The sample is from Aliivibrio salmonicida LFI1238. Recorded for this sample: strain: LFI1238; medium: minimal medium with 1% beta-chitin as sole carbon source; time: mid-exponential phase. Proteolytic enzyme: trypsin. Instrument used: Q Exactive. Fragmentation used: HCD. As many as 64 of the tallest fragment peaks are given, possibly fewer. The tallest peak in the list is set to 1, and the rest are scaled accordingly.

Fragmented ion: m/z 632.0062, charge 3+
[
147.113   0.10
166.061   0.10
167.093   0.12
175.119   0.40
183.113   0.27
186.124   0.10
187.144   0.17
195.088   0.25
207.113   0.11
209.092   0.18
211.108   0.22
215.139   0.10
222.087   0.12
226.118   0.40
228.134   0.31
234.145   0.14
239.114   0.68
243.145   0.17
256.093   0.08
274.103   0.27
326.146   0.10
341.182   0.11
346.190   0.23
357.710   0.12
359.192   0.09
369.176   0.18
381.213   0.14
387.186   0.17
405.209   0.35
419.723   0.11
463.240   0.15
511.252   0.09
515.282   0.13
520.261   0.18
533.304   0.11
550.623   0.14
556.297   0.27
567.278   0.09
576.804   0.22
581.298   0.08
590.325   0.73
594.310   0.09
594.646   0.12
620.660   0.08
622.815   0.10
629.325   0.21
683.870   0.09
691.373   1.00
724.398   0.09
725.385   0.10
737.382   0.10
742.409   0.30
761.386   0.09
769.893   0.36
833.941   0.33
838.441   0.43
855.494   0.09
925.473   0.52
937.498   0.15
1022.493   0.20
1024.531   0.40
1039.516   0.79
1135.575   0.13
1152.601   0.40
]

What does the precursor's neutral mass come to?
Mass (neutral) 1892.997 Da, computed as (m/z − 1.00728) × 3.

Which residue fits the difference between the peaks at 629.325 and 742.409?
The gap amounts to 113.084; the matching residue is leucine or isoleucine (L/I) at residue mass 113.084.

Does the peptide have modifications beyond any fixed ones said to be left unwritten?
None to report.

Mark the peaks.
691.37: y6, 1039.52: y9, 590.33: y5, 925.47: y8, 838.44: y7, 1152.60: y10, 175.12: y1, 769.89: y14++, 405.21: y3, 833.94: y15++, 228.13: b2, 742.41: b7, 556.30: y15+++, 274.10: internal GDT, 346.19: y6++, 576.80: y10++, 211.11: b2-NH3, 629.33: b6, 1022.49: y9-NH3, 520.26: y9++, 187.14: internal TI-CO, 243.15: internal NK, 387.19: internal GDTI, 463.24: y8++, 1135.58: y10-NH3, 594.65: y16+++ iso1, 533.30: y4, 341.18: internal KTE-H2O, 419.72: y7++, 725.39: b7-NH3, 186.12: internal KG, 215.14: internal TI, 594.31: y16+++, 359.19: internal KTE, 761.39: y14-NH3++, 511.25: b5-NH3, 724.40: b7-H2O, 683.87: y12++, 855.49: b8, 256.09: internal GDT-H2O

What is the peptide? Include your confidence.
LNKGDTILNSFTGKTER
Estimated probability: 99%
Alternative assignments: none close
Looks chimeric with: THSSLGLADFSK [z=2] - 147.11: y1, 234.15: y2, 239.11: b2, 326.15: b3, 381.21: y3, 567.28: y5, 737.38: y7, 937.50: y9, 1024.53: y10